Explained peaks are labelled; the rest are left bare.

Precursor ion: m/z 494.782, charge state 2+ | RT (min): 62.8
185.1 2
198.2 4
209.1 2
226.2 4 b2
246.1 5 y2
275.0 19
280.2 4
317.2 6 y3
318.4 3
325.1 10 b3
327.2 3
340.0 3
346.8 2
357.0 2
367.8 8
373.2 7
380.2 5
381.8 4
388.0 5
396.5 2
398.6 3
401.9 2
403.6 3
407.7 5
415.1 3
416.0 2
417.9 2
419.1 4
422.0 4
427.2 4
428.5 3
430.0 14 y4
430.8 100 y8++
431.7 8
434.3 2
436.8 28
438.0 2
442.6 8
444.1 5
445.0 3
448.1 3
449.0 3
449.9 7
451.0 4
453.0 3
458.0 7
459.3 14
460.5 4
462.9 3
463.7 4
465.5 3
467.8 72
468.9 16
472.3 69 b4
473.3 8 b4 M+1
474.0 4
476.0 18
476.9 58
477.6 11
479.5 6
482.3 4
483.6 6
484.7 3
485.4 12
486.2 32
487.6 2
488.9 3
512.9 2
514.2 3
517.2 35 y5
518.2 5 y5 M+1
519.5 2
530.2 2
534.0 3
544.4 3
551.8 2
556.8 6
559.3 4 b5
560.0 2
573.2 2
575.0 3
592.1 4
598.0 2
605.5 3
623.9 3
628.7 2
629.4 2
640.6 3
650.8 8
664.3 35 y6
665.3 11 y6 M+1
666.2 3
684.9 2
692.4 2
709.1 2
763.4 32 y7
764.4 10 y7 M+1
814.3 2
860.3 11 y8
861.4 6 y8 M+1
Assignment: [+57.0215]-APVFSLAAR
P(correct): 85%
Other possibilities: something unlisted - 15%
Theoretical neutral mass: 987.5502 Da | Share of listed intensity explained: 40% | Bond coverage: 7 of 8

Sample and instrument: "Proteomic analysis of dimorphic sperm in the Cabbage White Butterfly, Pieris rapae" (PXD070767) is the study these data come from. The analysed material came from Pieris rapae rapae. Recorded for this sample: health: wild-caught adult male. Proteolytic enzyme: trypsin. Measured on Orbitrap Fusion Lumos (CID). The fragment scans are low resolution (about ±0.5 m/z).